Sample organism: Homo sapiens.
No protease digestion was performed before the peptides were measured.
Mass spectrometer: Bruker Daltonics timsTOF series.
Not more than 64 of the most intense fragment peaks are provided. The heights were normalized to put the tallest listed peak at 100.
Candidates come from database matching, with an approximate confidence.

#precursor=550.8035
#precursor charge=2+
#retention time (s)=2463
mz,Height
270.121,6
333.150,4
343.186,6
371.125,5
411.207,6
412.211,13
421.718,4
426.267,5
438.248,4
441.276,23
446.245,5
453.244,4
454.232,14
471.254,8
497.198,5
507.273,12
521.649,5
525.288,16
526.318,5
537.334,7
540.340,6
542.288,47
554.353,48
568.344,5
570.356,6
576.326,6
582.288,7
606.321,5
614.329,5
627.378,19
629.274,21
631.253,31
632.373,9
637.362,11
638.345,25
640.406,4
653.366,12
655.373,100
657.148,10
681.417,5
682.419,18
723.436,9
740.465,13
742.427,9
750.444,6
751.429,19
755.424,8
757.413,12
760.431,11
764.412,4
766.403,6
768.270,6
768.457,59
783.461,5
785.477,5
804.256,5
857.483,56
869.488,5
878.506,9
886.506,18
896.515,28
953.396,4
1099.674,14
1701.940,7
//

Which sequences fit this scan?
DVKQALIQW
Estimated confidence: 99%
Alternatives: none in contention

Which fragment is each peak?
{"333.150": "y(2)+", "426.267": "int. QALI", "441.276": "int. KQAL", "446.245": "y(3)+", "453.244": "b(4)-H2O+", "454.232": "b(4)-NH3+", "471.254": "b(4)+", "542.288": "b(5)+", "627.378": "a(6)+", "637.362": "b(6)-H2O+", "638.345": "b(6)-NH3+", "655.373": "b(6)+", "740.465": "a(7)+", "750.444": "b(7)-H2O+", "751.429": "b(7)-NH3+", "768.457": "b(7)+", "869.488": "y(7)-NH3+", "878.506": "b(8)-H2O+", "886.506": "y(7)+", "896.515": "b(8)+"}